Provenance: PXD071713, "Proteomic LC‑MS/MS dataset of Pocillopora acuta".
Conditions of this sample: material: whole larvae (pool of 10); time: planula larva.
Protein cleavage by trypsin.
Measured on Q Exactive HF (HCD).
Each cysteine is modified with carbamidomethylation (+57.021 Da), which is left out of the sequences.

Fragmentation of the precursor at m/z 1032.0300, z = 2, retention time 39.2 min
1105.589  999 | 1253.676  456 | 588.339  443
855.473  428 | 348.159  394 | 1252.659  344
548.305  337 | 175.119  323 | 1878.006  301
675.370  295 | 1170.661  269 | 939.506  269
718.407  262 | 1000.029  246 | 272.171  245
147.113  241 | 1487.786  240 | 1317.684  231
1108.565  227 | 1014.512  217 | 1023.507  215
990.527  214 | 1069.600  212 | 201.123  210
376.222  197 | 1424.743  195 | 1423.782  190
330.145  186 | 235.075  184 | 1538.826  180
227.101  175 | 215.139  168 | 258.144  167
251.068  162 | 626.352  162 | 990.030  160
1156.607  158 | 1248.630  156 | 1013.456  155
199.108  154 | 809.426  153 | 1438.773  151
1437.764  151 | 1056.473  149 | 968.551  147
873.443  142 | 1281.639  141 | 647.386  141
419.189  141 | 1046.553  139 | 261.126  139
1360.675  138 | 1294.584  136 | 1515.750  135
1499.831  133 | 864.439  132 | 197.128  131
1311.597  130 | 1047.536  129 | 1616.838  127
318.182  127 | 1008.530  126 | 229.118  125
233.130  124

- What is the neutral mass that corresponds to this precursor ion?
  Computed: 2062.045 Da. Method: (m/z − 1.00728) × 2.

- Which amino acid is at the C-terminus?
  Residue: lysine (K).

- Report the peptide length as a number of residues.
  Peptide length = 19 residues.

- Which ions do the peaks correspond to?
  y(1) (147.113) | y(3) (376.222) | y(5) (548.305) | y(7) (718.407) | y(8) (855.473) | y(9) (968.551) | y(10) (1069.600) | y(11) (1170.661) | y(12) (1317.684) | y(14) (1487.786) | y(15) (1616.838) | y(16)++ (873.443) | b(3) (318.182) | b(14) (1515.750) | y(2)-NH3 (258.144) | y(16)-H2O++ (864.439) | parent-CH4SO++ (1000.029) | parent-NH3++ (1023.507)

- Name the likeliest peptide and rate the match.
  FGIEEGLM[+15.9949]TTIHAVTATQK (prob. 99%)